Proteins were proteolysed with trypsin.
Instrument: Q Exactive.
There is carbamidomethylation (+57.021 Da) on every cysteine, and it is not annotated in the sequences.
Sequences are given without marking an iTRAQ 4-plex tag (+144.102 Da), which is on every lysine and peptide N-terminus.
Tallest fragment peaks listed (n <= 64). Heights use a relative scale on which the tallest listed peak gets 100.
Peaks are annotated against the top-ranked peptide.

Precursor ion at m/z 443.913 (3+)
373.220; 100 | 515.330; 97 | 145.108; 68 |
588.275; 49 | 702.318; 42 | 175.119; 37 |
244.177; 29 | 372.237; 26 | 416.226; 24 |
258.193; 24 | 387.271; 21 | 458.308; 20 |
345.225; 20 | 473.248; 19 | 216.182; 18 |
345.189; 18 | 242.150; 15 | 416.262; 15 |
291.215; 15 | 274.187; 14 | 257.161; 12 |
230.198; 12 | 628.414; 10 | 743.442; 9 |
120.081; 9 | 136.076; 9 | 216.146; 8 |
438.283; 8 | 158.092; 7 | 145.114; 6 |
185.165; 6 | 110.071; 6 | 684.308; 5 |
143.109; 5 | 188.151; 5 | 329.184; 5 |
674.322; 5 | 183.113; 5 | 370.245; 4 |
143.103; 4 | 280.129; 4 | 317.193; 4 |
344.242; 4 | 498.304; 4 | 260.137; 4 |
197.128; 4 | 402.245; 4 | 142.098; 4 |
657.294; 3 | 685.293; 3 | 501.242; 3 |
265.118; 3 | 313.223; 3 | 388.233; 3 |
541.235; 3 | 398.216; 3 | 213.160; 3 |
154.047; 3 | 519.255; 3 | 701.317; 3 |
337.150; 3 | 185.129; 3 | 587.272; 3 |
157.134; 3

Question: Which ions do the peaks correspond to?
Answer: 175.119 -> y1 +R, 274.187 -> y2 +V, 387.271 -> y3 +L, 458.308 -> y4 +A, 515.330 -> y5 +G, 628.414 -> y6 +L, 329.184 -> y10^3+, 216.146 -> b1 +A, 345.189 -> b2 +E, 416.226 -> b3 +A, 473.248 -> b4 +G, 588.275 -> b5 +D, 702.318 -> b6 +N, 158.092 -> y1-NH3, 257.161 -> y2-NH3, 370.245 -> y3-NH3, 498.304 -> y5-NH3, 398.216 -> b3-H2O, 684.308 -> b6-H2O, 685.293 -> b6-NH3, 188.151 -> a1, 317.193 -> a2, 388.233 -> a3, 674.322 -> a6, 157.134 -> int. AL-CO, 185.129 -> int. AL, 185.165 -> int. LV-CO, 213.160 -> int. LV, 242.150 -> int. LGA, 145.108 -> intact tag

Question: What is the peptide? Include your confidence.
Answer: AEAGDNLGALVR
ID confidence: 99%
Runners-up: nothing close